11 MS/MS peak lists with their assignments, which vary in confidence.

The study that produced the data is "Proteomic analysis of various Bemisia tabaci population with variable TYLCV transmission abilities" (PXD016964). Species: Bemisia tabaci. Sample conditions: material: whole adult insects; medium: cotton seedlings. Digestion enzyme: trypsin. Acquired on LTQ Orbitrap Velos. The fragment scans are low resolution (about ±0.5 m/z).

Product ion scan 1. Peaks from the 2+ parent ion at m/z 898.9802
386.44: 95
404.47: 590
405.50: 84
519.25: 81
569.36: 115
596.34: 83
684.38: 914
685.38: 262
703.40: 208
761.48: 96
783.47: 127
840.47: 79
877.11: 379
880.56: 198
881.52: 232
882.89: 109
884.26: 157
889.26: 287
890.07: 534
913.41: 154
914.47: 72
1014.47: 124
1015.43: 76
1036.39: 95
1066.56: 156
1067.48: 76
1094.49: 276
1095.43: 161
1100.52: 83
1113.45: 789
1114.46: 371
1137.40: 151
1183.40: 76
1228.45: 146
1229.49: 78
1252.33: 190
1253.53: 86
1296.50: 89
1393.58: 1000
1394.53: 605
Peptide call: IGRIEDVTPIPSDQTR
How sure: 0.99
Peak annotations:
mz,ion
1393.58,b13
684.38,b6
1113.45,y10
1394.53,b13 M+1
404.47,y3
890.07,p-H2O²⁺
1114.46,y10 M+1
1094.49,b10
685.38,b6 M+1
703.40,y6
1095.43,b10 M+1
884.26,b8
1066.56,a10
913.41,y8
1228.45,y11
783.47,b7
1014.47,y9
569.36,b5
761.48,b14²⁺
405.50,y3 M+1
596.34,b11²⁺
519.25,y4
1229.49,y11 M+1
1015.43,y9 M+1
914.47,y8 M+1

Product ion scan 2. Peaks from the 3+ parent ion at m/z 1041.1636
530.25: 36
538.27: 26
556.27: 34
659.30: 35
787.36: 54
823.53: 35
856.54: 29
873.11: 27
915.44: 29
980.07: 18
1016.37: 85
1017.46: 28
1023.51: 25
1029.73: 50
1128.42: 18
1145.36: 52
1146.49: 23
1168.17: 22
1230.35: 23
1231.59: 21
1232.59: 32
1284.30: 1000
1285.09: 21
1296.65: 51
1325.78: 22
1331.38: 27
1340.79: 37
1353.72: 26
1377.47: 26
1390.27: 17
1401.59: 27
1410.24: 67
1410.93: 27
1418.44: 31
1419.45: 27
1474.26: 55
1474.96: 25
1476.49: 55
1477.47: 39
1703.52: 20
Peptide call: NDLEEDESGKLFVGGLSWETQQENLQR
How sure: 0.99
Peak annotations:
mz,ion
1016.37,y8
1410.24,b25²⁺
1474.26,b26²⁺
1476.49,b13
787.36,y6
1145.36,y9
1296.65,b23²⁺
1477.47,b13 M+1
530.25,y4
659.30,y5
823.53,y14²⁺
1418.44,y11
915.44,y7
1017.46,y8 M+1
1331.38,y10
873.11,y15²⁺
1419.45,y11 M+1
1353.72,b24²⁺
1377.47,b12
1230.35,b11
1146.49,y9 M+1
1325.78,y23²⁺
1168.17,b21²⁺
1703.52,b16

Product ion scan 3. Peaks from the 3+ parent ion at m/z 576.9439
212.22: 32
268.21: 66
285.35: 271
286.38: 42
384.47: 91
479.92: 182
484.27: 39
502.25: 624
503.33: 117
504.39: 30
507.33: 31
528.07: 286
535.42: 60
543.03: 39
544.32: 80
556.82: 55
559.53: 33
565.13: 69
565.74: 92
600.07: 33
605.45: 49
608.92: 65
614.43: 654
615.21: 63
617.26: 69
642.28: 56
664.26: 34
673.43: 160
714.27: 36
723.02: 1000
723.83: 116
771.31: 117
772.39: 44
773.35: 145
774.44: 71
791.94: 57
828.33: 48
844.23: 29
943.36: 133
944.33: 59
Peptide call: FHVEEEGKGVDPSGNK
How sure: 0.99
Peak annotations:
mz,ion
723.02,y14²⁺
614.43,b11²⁺
502.25,y5
528.07,y15³⁺
479.92,y10²⁺
673.43,y13²⁺
773.35,y8
771.31,b6
503.33,y5 M+1
544.32,y11²⁺
774.44,y8 M+1
617.26,y6
608.92,y12²⁺
642.28,b5
556.82,b10²⁺
828.33,b7
772.39,b6 M+1
484.27,y5-H2O
664.26,y13-H2O²⁺
507.33,b9²⁺

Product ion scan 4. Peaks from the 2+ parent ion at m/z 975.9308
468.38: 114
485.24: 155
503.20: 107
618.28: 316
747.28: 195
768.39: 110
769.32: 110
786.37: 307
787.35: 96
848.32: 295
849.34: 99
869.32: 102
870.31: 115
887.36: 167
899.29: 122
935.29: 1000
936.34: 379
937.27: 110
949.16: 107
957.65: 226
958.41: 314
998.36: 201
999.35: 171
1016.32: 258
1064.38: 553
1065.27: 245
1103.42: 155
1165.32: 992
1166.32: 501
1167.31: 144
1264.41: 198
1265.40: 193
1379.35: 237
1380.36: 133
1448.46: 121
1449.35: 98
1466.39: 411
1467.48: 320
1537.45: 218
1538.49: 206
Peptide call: NADLASDVTESTEDQEAR
How sure: 0.99
Peak annotations:
mz,ion
935.29,y8
1165.32,y10
1064.38,y9
1166.32,y10 M+1
1466.39,y13
936.34,y8 M+1
1467.48,y13 M+1
618.28,y5
786.37,b8
848.32,y7
1016.32,b10
1065.27,y9 M+1
1379.35,y12
1537.45,y14
1538.49,y14 M+1
998.36,b10-H2O
1264.41,y11
747.28,y6
1265.40,y11 M+1
887.36,b9
485.24,b5
1103.42,b11
1380.36,y12 M+1
1448.46,b14
870.31,b9-NH3
768.39,b8-H2O
503.20,y4
869.32,b9-H2O
849.34,y7 M+1
1449.35,b14 M+1
787.35,b8 M+1

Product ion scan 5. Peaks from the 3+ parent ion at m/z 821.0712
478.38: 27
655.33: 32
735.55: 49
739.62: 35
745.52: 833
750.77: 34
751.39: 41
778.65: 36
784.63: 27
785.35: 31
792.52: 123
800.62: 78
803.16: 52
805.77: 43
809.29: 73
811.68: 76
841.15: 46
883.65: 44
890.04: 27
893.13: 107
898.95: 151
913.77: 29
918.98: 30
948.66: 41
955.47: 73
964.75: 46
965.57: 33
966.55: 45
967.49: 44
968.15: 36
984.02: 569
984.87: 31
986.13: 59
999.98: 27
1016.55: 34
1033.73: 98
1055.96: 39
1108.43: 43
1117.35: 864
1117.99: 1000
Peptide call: QVPAVGIDLGTTYSC[Methylthio]VGVWQHGK
How sure: 0.90
Peak annotations:
mz,ion
1117.99,y21²⁺
745.52,y21³⁺
984.02,y18²⁺
898.95,y16²⁺
1033.73,y19²⁺
955.47,y17²⁺

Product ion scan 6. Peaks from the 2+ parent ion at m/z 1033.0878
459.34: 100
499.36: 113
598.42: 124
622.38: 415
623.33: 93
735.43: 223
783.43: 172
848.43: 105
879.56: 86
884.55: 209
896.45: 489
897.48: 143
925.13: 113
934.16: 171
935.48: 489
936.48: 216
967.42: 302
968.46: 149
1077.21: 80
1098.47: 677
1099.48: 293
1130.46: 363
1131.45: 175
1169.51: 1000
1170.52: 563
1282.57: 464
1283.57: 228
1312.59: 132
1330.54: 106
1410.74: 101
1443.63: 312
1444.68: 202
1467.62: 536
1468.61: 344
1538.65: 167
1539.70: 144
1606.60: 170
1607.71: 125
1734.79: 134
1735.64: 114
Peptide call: VVVTGAAGQIAYSLIYQLAK
How sure: 0.99
Peak annotations:
mz,ion
1169.51,y10
1098.47,y9
1170.52,y10 M+1
1467.62,y13
935.48,y8
896.45,b10
1282.57,y11
622.38,y5
1130.46,b12
1468.61,y13 M+1
1443.63,b15
967.42,b11
1099.48,y9 M+1
1283.57,y11 M+1
735.43,y6
936.48,y8 M+1
884.55,y17²⁺
1444.68,b15 M+1
1131.45,b12 M+1
783.43,b9
934.16,y18²⁺
1606.60,b16
1538.65,y14
968.46,b11 M+1
1539.70,y14 M+1
897.48,b10 M+1
1734.79,b17
1312.59,b14-H2O
1607.71,b16 M+1
598.42,b7
1735.64,b17 M+1
499.36,a6
925.13,y18-H2O²⁺
1330.54,b14
848.43,y7
1410.74,y12
459.34,y4
623.33,y5 M+1

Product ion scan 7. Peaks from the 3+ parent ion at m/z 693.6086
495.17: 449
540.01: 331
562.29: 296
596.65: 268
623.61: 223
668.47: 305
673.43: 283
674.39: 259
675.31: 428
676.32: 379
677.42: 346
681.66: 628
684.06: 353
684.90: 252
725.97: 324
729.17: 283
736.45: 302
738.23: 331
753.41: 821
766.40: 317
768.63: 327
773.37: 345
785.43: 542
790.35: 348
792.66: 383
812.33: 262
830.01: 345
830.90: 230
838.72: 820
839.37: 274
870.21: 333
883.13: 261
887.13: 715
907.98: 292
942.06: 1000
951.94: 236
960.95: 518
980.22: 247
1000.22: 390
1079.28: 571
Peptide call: SADEPMTTFVLC[Methylthio]NEC[Methylthio]GNR
How sure: 0.99
Peak annotations:
mz,ion
838.72,y14²⁺
887.13,y7
1079.28,b10
960.95,y16²⁺
495.17,y4
1000.22,y8
792.66,b14²⁺
790.35,y13²⁺
540.01,b10²⁺
738.23,y6
596.65,b11²⁺
980.22,b9
951.94,y16-H2O²⁺
623.61,y10²⁺

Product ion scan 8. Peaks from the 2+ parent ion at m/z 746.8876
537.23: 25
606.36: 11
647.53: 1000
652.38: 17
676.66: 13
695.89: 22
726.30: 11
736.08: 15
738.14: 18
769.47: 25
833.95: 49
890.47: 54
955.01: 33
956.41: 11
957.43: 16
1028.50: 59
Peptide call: SDISEVLLVGGM[Oxidation]TR
How sure: 0.60
Peak annotations:
mz,ion
537.23,y5

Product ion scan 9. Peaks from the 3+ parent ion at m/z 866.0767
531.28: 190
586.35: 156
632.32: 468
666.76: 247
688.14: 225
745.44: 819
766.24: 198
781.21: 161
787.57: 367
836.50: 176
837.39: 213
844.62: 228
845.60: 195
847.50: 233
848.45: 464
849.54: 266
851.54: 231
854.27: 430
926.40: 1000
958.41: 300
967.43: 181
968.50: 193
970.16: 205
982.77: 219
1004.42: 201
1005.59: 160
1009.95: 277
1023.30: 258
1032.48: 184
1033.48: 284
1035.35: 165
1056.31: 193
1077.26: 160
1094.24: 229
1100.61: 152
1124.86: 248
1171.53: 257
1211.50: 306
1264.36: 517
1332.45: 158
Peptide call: LNDDMVC[Methylthio]SVAGITSDANVLTNELR
How sure: 0.90
Peak annotations:
mz,ion
926.40,b18²⁺
745.44,y6
1264.36,b12
632.32,y5
787.57,y15²⁺
1211.50,b23²⁺
958.41,y8
1033.48,b20²⁺
1023.30,b9
666.76,y12²⁺
1094.24,b10
844.62,y7
688.14,b6
982.77,b19²⁺
837.39,b7 or y16²⁺
1004.42,y19²⁺
531.28,y4
1077.26,b10-NH3
1332.45,y12

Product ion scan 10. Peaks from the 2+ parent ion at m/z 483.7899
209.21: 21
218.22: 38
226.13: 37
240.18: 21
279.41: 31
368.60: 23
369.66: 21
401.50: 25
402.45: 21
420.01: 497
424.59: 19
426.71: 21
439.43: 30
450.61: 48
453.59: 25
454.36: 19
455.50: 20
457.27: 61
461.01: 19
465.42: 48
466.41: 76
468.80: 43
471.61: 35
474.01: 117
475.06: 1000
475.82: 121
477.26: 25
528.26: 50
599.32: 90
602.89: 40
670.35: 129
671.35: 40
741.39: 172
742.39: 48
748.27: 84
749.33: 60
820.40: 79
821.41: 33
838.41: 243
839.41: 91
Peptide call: KPAAAAPAAAK
How sure: 0.99
Peak annotations:
mz,ion
475.06,p-H2O²⁺
420.01,y10²⁺
838.41,y10
741.39,y9
670.35,y8
839.41,y10 M+1
599.32,y7
820.40,b10
457.27,y5
528.26,y6
742.39,y9 M+1
671.35,y8 M+1
218.22,y2
226.13,b2
209.21,b2-NH3

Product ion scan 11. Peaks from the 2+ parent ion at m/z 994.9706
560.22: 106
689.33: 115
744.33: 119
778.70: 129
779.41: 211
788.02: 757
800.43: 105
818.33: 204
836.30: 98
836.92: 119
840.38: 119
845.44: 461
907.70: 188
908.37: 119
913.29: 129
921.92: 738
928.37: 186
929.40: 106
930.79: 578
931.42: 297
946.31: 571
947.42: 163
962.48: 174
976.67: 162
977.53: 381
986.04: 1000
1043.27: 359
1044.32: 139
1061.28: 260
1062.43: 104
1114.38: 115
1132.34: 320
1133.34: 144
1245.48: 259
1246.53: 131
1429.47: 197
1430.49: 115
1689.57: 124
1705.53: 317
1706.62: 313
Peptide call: WLDSNQLADKEEFEHK
How sure: 0.99
Peak annotations:
mz,ion
986.04,p-H2O²⁺
788.02,y13²⁺
921.92,b15²⁺
946.31,y7
845.44,y14²⁺
1043.27,b9
1132.34,y9
1705.53,b14
1706.62,b14 M+1
1061.28,y8
1245.48,y10
818.33,y6
1429.47,b12
928.37,b8
947.42,y7 M+1
1133.34,y9 M+1
1246.53,y10 M+1
778.70,y13-H2O²⁺
1689.57,y14
744.33,y12²⁺ or b6
1114.38,y9-H2O
1430.49,b12 M+1
689.33,y5
560.22,y4
929.40,b8 M+1
1062.43,y8 M+1
836.30,y14-H2O²⁺